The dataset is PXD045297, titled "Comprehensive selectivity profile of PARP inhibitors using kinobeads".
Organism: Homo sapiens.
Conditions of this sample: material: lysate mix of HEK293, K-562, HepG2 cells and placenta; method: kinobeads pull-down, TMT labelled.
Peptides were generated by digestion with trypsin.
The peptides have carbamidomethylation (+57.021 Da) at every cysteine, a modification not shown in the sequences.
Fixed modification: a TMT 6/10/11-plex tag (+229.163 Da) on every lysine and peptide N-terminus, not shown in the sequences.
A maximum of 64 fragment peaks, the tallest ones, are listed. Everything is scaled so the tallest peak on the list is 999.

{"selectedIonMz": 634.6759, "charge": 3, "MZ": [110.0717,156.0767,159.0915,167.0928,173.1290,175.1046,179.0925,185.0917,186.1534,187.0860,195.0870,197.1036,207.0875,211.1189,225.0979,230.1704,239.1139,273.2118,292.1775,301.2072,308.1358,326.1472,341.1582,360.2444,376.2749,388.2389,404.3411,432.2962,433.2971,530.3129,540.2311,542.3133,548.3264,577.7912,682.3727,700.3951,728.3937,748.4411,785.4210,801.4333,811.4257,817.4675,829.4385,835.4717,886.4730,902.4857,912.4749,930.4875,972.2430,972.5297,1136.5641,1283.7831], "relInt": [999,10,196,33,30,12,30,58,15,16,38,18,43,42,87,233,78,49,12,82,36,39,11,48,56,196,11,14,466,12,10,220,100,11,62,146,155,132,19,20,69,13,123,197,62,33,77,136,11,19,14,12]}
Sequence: ASPGWTTHSISDGK (very high, 99%)
Chemical formula: C78[13C]8H134N20[15N]2O26
Explained intensity: 90%
Source protein: Prostaglandin reductase 1 (PTGR1, Q14914)
Location: 87-100
Taxon: Homo sapiens
Observed mass: 1901.006 Da
Assignments: 376.2749 is y1; 433.2971 is y2; 548.3264 is y3; 748.4411 is y5; 835.4717 is y6; 972.5297 is y7; 301.2072 is b1; 388.2389 is b2; 542.3133 is b4; 728.3937 is b5; 829.4385 is b6; 930.4875 is b7; 577.7912 is b9 2+; 530.3129 is y3-H2O; 817.4675 is y6-H2O; 811.4257 is b6-H2O; 912.4749 is b7-H2O; 1136.5641 is b9-H2O; 273.2118 is a1; 360.2444 is a2; 700.3951 is a5; 185.0917 is int(SP); 197.1036 is int(HS-CO); 207.0875 is int(HS-H2O); 211.1189 is int(TH-CO); 225.0979 is int(HS); 239.1139 is int(TH); 308.1358 is int(THS-H2O); 326.1472 is int(THS); 341.1582 is int(PGW); 110.0717 is H immonium; 159.0915 is W immonium; 230.1704 is intact tag